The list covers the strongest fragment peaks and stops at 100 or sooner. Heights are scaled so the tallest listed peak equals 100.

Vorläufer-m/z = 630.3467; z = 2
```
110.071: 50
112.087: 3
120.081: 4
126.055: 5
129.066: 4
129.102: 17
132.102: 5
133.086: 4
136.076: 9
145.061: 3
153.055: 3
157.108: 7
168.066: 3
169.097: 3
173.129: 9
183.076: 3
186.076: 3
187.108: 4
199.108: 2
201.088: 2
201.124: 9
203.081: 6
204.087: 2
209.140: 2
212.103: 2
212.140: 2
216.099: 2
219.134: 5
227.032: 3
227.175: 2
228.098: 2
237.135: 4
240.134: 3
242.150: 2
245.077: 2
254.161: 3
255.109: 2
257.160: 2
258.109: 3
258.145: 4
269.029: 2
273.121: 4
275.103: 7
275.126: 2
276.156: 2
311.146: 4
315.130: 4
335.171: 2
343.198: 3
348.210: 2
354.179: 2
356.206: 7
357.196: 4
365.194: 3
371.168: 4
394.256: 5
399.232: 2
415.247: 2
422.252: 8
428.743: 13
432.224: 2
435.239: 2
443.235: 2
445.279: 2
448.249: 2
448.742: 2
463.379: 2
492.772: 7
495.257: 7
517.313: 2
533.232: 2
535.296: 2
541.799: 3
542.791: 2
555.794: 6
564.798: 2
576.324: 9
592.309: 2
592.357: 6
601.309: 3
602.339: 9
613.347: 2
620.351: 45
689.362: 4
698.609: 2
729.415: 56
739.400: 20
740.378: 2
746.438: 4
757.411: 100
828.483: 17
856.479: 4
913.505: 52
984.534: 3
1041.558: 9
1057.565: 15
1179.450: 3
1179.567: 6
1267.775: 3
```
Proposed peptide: RPPAPTHVGAGSL
Confidence: 99%
Modified residues: none; Molecular formula: C55H90N18O16; Precursor mass error: +0.5 ppm; Share of listed intensity explained: 67%; Bonds covered: 9 of 12; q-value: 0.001; Protein: Protein transport protein Sec16A (SEC16A, O15027); Protein positions: 411-423; Species: Homo sapiens; Precursor neutral mass: 1258.679 Da; Order not shown by the fragments: R1-P2, P3-A4, P5-T6
Peak annotations:
757.411  b(7)
729.415  a(7)
913.505  b(9)
110.071  immonium H
620.351  b(6)
739.400  b(7)-H2O
828.483  a(8)
428.743  b(8)^2+
201.124  y(2)-H2O
1041.558  b(11)
602.339  b(6)-H2O
422.252  b(4)
492.772  b(10)^2+
592.357  a(6)
555.794  b(12)-H2O^2+
219.134  y(2)
132.102  y(1)
394.256  a(4)
129.066  int GA
237.135  b(2)-NH3
273.121  int GAGS
856.479  b(8)
258.145  y(3)-H2O
984.534  b(10)
112.087  immonium R-NH3
169.097  int PA
365.194  int HVGA
254.161  b(2)
601.309  int PPAPTH
145.061  int GS
448.742  b(9)-NH3^2+
276.156  y(3)
448.249  b(9)-H2O^2+
564.798  b(12)^2+
199.108  int PT
740.378  b(7)-NH3
216.099  int AGS

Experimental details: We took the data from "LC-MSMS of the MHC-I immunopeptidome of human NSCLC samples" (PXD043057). Species sampled: Homo sapiens. Sample conditions: material: lung tumor tissue; clinical group: non-small cell lung carcinoma; extract: MHC class I immunoprecipitation (W6/32), eluted peptides. Sample preparation did not include digestion with a protease. Note that the instrument was orbitrap.